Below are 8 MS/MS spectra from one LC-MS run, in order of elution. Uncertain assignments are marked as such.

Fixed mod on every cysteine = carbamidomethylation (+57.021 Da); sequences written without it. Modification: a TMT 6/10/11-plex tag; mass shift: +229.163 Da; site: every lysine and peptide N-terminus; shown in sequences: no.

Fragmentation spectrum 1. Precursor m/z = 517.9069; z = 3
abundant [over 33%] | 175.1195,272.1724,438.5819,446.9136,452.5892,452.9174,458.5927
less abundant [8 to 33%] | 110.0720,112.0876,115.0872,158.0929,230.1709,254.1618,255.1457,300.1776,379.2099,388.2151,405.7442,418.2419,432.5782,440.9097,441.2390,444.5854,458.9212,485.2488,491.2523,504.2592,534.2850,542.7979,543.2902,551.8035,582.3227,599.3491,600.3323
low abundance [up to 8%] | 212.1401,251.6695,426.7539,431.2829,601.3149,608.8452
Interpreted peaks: 175.1195 (y1); 272.1724 (y2); 158.0929 (y1-NH3); 254.1618 (y2-H2O); 255.1457 (y2-NH3); 504.2592 (y4-H3PO4); 379.2099 (y6-H3PO4 2+); 599.3491 (b4-H3PO4); 300.1776 (b4-H3PO4 2+); 426.7539 (b6-H3PO4 2+); 485.2488 (p-H3PO4 3+); 112.0876 (Imm-R-NH3); 230.1709 (cleaved tag)
Putative peptide: SRGS[Phospho]PRYS[Phospho]PR
Match probability: 0.65
Not ruled out: S[Phospho]RGSPRYS[Phospho]PR (confidence 0.20)
Positional isomers that this scan does not fully resolve.
From protein: Serine/arginine-rich splicing factor 1 (Srsf1, Q6PDM2)

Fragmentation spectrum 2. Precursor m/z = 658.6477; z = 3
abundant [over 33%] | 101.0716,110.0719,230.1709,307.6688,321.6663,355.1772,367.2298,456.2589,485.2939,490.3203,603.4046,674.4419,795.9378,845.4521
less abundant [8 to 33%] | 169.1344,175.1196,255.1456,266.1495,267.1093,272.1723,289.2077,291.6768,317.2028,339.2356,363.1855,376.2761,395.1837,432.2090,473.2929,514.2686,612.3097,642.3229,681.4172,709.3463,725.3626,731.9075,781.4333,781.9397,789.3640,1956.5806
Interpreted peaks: 376.2761 (y1); 490.3203 (y2); 603.4046 (y3); 674.4419 (y4); 367.2298 (b1); 514.2686 (b2); 642.3229 (b3); 321.6663 (b3 2+); 789.3640 (b4); 395.1837 (b4 2+); 473.2929 (y2-NH3); 725.3626 (b4-CH4SO); 339.2356 (a1); 101.0716 (Imm-Q); 110.0719 (Imm-H); 230.1709 (cleaved tag)
Putative peptide: HM[Oxidation]QM[Oxidation]SS[Phospho]QEALNK
Match probability: 0.55
Not ruled out: HM[Oxidation]QM[Oxidation]S[Phospho]SQEALNK (confidence 0.45)
Positional isomers that this scan does not fully resolve.
From protein: Voltage-dependent R-type calcium channel subunit alpha-1E (Cacna1e, Q61290)

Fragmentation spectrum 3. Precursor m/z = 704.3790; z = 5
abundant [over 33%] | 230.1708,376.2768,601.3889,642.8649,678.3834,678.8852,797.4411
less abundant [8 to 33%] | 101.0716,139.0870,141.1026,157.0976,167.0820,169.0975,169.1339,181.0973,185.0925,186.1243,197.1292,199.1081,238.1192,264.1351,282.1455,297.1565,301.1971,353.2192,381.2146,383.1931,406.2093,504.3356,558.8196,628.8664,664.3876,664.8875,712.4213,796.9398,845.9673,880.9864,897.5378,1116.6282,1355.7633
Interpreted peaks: 376.2768 (y1); 504.3356 (y2); 601.3889 (y3); 301.1971 (y3 2+); 897.5378 (y6); 1116.6282 (b6); 558.8196 (b6 2+); 642.8649 (b8 2+); 1355.7633 (b9); 678.3834 (b9 2+); 712.4213 (y4-NH3); 796.9398 (b12-H3PO4 2+); 880.9864 (b14-H3PO4 2+); 141.1026 (PA-CO internal); 157.0976 (PS-CO internal); 167.0820 (PS-H2O internal); 169.0975 (PA internal); 169.1339 (PV-CO internal); 181.0973 (PT-H2O internal); 185.0925 (PS internal); 197.1292 (PV internal); 199.1081 (PT internal); 264.1351 (PSP-H2O internal); 282.1455 (PSP internal); 297.1565 (PAQ internal); 381.2146 (PSPV internal); 383.1931 (PSPT internal); 101.0716 (Imm-Q); 230.1708 (cleaved tag); 678.8852 (b9 2+ isotope); 797.4411 (b12-H3PO4 2+ isotope)
Putative peptide: AAEEKEPAAPAS[Phospho]PAPSPVPSPTPAQPQK
Match probability: 0.85
Modified residues: phosphorylation on S12
Intensity explained: 89%
From protein: MAP7 domain-containing protein 1 (Map7d1, A2AJI0)

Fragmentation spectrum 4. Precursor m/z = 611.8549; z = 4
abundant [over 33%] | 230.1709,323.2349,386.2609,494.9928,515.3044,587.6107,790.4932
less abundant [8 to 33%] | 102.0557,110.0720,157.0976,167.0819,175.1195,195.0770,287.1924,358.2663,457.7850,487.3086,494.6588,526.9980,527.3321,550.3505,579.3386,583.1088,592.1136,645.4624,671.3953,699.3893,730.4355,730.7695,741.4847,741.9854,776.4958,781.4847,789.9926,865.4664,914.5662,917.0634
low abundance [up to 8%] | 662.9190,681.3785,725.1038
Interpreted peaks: 175.1195 (y1); 645.4624 (y3); 323.2349 (y3 2+); 914.5662 (y6); 457.7850 (y6 2+); 741.4847 (y9 2+); 494.6588 (y9 3+); 287.1924 (b1); 386.2609 (b2); 515.3044 (b3); 699.3893 (b5); 681.3785 (b5-H2O); 865.4664 (b7-H3PO4); 358.2663 (a2); 487.3086 (a3); 671.3953 (a5); 102.0557 (Imm-E); 230.1709 (cleaved tag); 494.9928 (y9 3+ isotope)
Putative peptide: GVEPSPS[Phospho]PIKPGDIKR
Match probability: 0.90
Not ruled out: GVEPS[Phospho]PSPIKPGDIKR (confidence 0.05)
Positional isomers that this scan does not fully resolve.
Modified residues: phosphorylation on S7
Intensity explained: 57%
From protein: Ubiquitin recognition factor in ER-associated degradation protein 1 (Ufd1, P70362)

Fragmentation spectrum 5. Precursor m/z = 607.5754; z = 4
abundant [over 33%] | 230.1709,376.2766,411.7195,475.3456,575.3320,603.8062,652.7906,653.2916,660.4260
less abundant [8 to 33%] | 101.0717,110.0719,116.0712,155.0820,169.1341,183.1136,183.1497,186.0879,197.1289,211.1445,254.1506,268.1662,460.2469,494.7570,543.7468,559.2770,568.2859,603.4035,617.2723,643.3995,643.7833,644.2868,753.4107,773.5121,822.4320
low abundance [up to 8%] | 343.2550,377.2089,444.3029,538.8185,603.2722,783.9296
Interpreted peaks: 376.2766 (y1); 475.3456 (y2); 603.4035 (y3); 660.4260 (y4); 773.5121 (y5); 343.2550 (b1); 444.3029 (b2); 753.4107 (b5); 377.2089 (b5 2+); 617.2723 (b9 2+); 652.7906 (b10 2+); 643.3995 (y4-NH3); 822.4320 (b6-H3PO4); 411.7195 (b6-H3PO4 2+); 460.2469 (b7-H3PO4 2+); 543.7468 (b8-H2O 2+); 568.2859 (b9-H3PO4 2+); 603.8062 (b10-H3PO4 2+); 643.7833 (b10-H2O 2+); 155.0820 (GP internal); 169.1341 (PV-CO internal); 183.1497 (PL-CO internal); 186.0879 (GQ internal); 197.1289 (PV internal); 211.1445 (PL internal); 254.1506 (PVG internal); 268.1662 (APV internal); 101.0717 (Imm-Q); 110.0719 (Imm-H); 230.1709 (cleaved tag); 653.2916 (b10 2+ isotope)
Putative peptide: LTHGDS[Phospho]PSEAPVGPLGQVK
Match probability: 0.99
Modified residues: phosphorylation on S6
Intensity explained: 86%
From protein: Extended synaptotagmin-1 (Esyt1, Q3U7R1)

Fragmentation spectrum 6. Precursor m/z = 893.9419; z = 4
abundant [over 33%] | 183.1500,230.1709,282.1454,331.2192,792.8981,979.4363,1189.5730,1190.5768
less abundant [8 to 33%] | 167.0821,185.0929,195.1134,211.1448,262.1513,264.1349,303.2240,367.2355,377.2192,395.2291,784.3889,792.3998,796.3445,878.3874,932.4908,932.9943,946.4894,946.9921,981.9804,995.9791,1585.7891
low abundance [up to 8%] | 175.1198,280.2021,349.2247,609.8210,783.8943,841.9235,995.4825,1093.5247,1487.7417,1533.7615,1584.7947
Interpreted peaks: 175.1198 (y1); 262.1513 (y2); 878.3874 (y8); 979.4363 (y9); 1189.5730 (y11); 792.3998 (y15 2+); 331.2192 (b1); 995.4825 (b17 2+); 783.8943 (y15-NH3 2+); 1584.7947 (b14-H3PO4); 792.8981 (b14-H3PO4 2+); 946.4894 (b17-H3PO4 2+); 303.2240 (a1); 167.0821 (PS-H2O internal); 183.1500 (PL-CO internal); 185.0929 (PS internal); 195.1134 (PP internal); 211.1448 (PL internal); 264.1349 (SPP-H2O internal); 282.1454 (SPP internal); 395.2291 (SPPL internal); 230.1709 (cleaved tag); 784.3889 (y15-NH3 2+ isotope); 946.9921 (b17-H3PO4 2+ isotope); 995.9791 (b17 2+ isotope); 1190.5768 (y11 isotope); 1585.7891 (b14-H3PO4 isotope)
Putative peptide: TPAS[Phospho]SSETARPSNSPPLPPSLPLTGTAEEESR
Match probability: 0.40
Not ruled out: TPASS[Phospho]SETARPSNSPPLPPSLPLTGTAEEESR (confidence 0.25); TPASSS[Phospho]ETARPSNSPPLPPSLPLTGTAEEESR (confidence 0.15); TPASSSETARPSNS[Phospho]PPLPPSLPLTGTAEEESR (confidence 0.05)
Positional isomers that this scan does not fully resolve.
From protein: Echinoderm microtubule-associated protein-like 4 (Eml4, Q3UMY5)

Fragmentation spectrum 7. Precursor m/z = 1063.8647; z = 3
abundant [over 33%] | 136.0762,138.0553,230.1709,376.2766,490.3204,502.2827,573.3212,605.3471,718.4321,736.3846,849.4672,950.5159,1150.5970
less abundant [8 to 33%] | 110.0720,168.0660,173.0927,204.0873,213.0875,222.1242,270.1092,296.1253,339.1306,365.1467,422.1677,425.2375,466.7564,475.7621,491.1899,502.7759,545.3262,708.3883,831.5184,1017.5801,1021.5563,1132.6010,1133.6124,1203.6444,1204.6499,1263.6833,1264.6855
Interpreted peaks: 376.2766 (y1); 490.3204 (y2); 605.3471 (y3); 718.4321 (y4); 831.5184 (y5); 1017.5801 (y7); 1132.6010 (y8); 1203.6444 (y9); 502.2827 (b3); 573.3212 (b4); 736.3846 (b5); 849.4672 (b6); 950.5159 (b7); 1021.5563 (b8); 1150.5970 (b9); 1263.6833 (b10); 545.3262 (a4); 708.3883 (a5); 173.0927 (TA internal); 213.0875 (PD internal); 270.1092 (PDG internal); 136.0762 (Imm-Y); 230.1709 (cleaved tag); 1133.6124 (y8 isotope); 1204.6499 (y9 isotope); 1264.6855 (b10 isotope)
Putative peptide: TGNAYLTAELST[Phospho]PDGSVADGEILDNK
Match probability: 0.65
Not ruled out: TGNAYLTAELSTPDGS[Phospho]VADGEILDNK (confidence 0.15); TGNAYLTAELS[Phospho]TPDGSVADGEILDNK (confidence 0.15)
Positional isomers that this scan does not fully resolve.

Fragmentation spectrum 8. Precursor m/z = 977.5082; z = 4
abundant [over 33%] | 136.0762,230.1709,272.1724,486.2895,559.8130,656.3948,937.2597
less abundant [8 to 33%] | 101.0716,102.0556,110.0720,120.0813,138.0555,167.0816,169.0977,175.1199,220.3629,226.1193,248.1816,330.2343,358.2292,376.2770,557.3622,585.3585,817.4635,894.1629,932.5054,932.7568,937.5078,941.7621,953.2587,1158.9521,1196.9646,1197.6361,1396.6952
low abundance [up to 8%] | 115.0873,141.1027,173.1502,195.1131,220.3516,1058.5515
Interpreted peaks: 175.1199 (y1); 272.1724 (y2); 358.2292 (b1); 486.2895 (b2); 585.3585 (b3); 656.3948 (b4); 1058.5515 (b15 2+); 559.8130 (y7-H3PO4 2+); 1396.6952 (y9-H3PO4); 330.2343 (a1); 557.3622 (a3); 101.0716 (Imm-Q); 102.0556 (Imm-E); 136.0762 (Imm-Y); 230.1709 (cleaved tag)
Putative peptide: QQVAPM[Oxidation]DDETGKELVLALYDYQEKS[Phospho]PR
Match probability: 0.90
Modified residues: oxidation on M6 and phosphorylation on S25
Intensity explained: 51%
From protein: Spectrin alpha chain, non-erythrocytic 1 (Sptan1, P16546)

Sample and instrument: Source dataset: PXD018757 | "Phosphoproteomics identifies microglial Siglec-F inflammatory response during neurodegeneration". Organism(s): Mus musculus. Experimental condition: method: TMT labelled, phosphopeptide enrichment, LC-MS/MS. Digestion enzyme: trypsin. Fragmentation mode: HCD.